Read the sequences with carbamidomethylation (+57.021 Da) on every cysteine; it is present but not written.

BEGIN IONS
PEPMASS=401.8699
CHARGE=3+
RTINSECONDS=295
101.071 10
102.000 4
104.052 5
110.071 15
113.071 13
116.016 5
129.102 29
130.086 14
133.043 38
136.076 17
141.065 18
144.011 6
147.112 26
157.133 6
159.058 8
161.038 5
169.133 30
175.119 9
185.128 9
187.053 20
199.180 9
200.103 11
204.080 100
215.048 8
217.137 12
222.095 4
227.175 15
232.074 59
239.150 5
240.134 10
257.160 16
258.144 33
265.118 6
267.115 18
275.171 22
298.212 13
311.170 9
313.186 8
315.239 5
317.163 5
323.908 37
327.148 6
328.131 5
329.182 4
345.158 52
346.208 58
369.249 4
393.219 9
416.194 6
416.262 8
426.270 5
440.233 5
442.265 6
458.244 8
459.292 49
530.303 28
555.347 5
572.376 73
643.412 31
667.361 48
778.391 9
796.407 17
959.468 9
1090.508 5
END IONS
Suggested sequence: LMYEHNLQR - confident
Modifications: none
Mass error: +1.0 ppm
Matched intensity: 17%
Cleavages seen: 7 of 8
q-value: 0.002
Measured neutral mass: 1202.588 Da
Order not shown by the fragments: L7-Q8
Peak identities: 175.119 y1 | 416.262 y3 | 530.303 y4 | 667.361 y5 | 796.407 y6 | 959.468 y7 | 1090.508 y8 | 778.391 y6-H2O | 217.137 a2 | 101.071 immonium Q | 104.052 immonium M | 110.071 immonium H | 136.076 immonium Y

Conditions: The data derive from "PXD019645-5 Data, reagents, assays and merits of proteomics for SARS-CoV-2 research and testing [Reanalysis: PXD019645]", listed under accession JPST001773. The protein sample was treated with trypsin for digestion. Measured on Orbitrap Fusion Lumos.